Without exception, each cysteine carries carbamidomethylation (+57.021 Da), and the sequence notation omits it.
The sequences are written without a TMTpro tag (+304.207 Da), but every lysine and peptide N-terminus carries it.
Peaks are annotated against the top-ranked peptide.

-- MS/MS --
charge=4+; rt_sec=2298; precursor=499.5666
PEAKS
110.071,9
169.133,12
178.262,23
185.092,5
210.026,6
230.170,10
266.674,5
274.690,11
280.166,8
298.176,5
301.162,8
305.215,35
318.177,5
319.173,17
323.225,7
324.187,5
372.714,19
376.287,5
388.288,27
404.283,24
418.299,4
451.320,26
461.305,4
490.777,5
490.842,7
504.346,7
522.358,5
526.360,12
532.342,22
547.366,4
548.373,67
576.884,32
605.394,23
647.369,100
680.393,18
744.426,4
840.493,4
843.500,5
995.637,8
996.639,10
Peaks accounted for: y1+ (451.32), y2+ (548.37), y2++ (274.69), y3++ (490.84), y4++ (526.36), y5++ (576.88), b1+ (404.28), b2+ (532.34), b3+ (647.37), b4+ (744.43), a1+ (376.29), a2+ (504.35), int PVT-H2O (280.17), int PVT (298.18), int TAK (605.39), tag ion (305.22)
Proposed sequence: VQDPVTAKPK (99%)
Modifications: only the fixed ones | Monoisotopic mass: 1994.2346 Da | Error: +1.3 ppm | Intensity explained: 63% | Bonds covered: 9 of 9 | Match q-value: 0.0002 | Protein: Bifunctional methylenetetrahydrofolate dehydrogenase/cyclohydrolase, mitochondrial (Mthfd2, P18155) | Protein's organism: Mus musculus | Measured neutral mass: 1994.237 Da

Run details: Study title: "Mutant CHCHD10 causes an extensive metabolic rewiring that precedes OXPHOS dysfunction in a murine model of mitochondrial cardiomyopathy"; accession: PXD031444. Species of origin: Mus musculus. The sample: material: heart. Digested with trypsin. The mass spectrometer used was Orbitrap Fusion Lumos, with HCD as the fragmentation method.